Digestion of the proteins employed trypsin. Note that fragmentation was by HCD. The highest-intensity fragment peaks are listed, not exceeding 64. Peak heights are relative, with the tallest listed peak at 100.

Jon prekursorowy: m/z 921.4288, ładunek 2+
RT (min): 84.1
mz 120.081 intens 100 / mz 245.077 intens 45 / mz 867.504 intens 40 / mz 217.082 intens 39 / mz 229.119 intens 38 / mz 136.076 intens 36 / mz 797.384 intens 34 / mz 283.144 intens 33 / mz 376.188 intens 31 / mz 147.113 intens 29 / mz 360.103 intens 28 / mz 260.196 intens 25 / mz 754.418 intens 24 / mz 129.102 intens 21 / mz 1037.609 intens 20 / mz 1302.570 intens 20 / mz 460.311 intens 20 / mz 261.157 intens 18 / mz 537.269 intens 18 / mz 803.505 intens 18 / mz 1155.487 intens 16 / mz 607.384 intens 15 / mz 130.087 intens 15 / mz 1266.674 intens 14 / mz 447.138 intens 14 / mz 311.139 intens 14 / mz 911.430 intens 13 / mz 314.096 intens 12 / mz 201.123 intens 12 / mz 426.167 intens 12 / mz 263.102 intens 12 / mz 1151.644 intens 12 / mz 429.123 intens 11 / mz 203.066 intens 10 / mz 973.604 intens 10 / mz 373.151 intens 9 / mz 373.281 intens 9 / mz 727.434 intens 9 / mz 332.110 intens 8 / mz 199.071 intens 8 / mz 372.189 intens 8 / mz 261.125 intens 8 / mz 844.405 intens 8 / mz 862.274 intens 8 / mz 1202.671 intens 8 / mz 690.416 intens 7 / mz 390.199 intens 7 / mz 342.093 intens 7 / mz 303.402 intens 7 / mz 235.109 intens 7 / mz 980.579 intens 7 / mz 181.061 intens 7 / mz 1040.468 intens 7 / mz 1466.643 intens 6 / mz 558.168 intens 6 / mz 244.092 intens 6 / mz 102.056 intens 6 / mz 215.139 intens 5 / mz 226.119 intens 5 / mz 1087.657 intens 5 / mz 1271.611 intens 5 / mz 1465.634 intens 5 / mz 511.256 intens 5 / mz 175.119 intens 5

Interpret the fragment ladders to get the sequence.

The precursor's neutral mass is 1840.843 Da, given m/z 921.4288 and charge 2+.

y ions: C-terminus first, starting mass water plus a proton (19.018):
y1 147.113: +128.095 = K
y2 260.196: +113.083 = L/I
y3 373.281: +113.085 = L/I
y4 460.311: +87.030 = S
y5 607.384: +147.073 = F
y6 754.418: +147.034 = M(+15.99)
y7 867.504: +113.086 = L/I
y8 980.579: +113.075 = L/I
y9 1037.609: +57.030 = G
y10 1151.644: +114.035 = N
y11 1266.674: +115.030 = D
From the last y ion to the intact peptide (MH+): 575.18 = an unresolved gap

Series: b; read from: N-terminus; start: a proton (1.007):
b2 245.077: +244.070 = a gap that could be D + E, or M(+15.99) + P
b3 360.103: +115.026 = D
b4 447.138: +87.035 = S
b 862.274: +415.136 = an unresolved gap

b 447.138 plus y 1266.674 differs from the neutral mass plus two protons by 129.05 = E

What the steps support is (244.070 Da)DSEDNGLLM[+15.9949]FSLLK; they leave the rest open. Each L may be isoleucine.

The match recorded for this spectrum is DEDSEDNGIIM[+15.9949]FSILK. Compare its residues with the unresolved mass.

DE weighs 244.070, for the gap of 244.070.
Its calculated mass is 1840.840 Da, and the precursor gives 1840.843.

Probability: 99%
Fragment matches: {"immonium F": 120.081, "b2": 245.077, "y7": 867.504, "a2": 217.082, "y1": 147.113, "b3": 360.103, "y2": 260.196, "y6": 754.418, "y1-H2O": 129.102, "y9": 1037.609, "y4": 460.311, "y7-CH4SO": 803.505, "y5": 607.384, "y1-NH3": 130.087, "y11": 1266.674, "b4": 447.138, "SI internal": 201.123, "y10": 1151.644, "b4-H2O": 429.123, "DS internal": 203.066, "y9-CH4SO": 973.604, "y3": 373.281, "a3": 332.110, "IM[+15.9949] internal": 261.125, "b8": 862.274, "y11-CH4SO": 1202.671, "y6-CH4SO": 690.416, "b3-H2O": 342.093, "FS internal": 235.109, "y8": 980.579, "b5-H2O": 558.168, "immonium E": 102.056, "y10-CH4SO": 1087.657}